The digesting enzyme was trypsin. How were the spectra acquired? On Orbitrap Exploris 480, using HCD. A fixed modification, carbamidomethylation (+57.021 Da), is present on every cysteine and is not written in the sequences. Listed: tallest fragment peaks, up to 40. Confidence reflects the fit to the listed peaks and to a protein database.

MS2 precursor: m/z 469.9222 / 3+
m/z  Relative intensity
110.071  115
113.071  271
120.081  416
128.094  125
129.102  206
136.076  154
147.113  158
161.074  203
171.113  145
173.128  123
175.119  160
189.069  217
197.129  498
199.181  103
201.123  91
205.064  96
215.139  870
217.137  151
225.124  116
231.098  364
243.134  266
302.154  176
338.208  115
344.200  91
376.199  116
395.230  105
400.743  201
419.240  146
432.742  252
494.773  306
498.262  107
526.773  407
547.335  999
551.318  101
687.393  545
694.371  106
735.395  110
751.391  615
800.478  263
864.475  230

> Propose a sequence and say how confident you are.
{"ELLGMLGM[+15.9949]PFRK": "high, 99%"}

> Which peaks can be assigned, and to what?
147.113: y1 +K, 547.335: y4 +PFR, 694.371: y5 +M[+15.9949], 751.391: y6 +G, 376.199: y6(2+), 864.475: y7 +L, 432.742: y7(2+), 498.262: y8(2+) +M, 526.773: y9(2+) +G, 243.134: b2 +EL, 129.102: y1-H2O, 687.393: y6-CH4SO, 344.200: y6-CH4SO(2+), 800.478: y7-CH4SO, 400.743: y7-CH4SO(2+), 494.773: y9-CH4SO(2+), 225.124: b2-H2O, 338.208: b3-H2O, 395.230: b4-H2O, 215.139: a2, 161.074: internal GM-CO, 171.113: internal LG, 189.069: internal GM, 205.064: internal GM[+15.9949], 302.154: internal LGM, 120.081: Imm-F

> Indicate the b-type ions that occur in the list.
b2.

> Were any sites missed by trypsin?
Yes, 1: after R11.

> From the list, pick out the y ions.
y1, y4, y5, y6, y7, y8 and y9.

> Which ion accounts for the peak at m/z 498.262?
The identity of the m/z 498.262 peak is y8(2+): the last 8 residues (MLGMPFRK), charge 2+.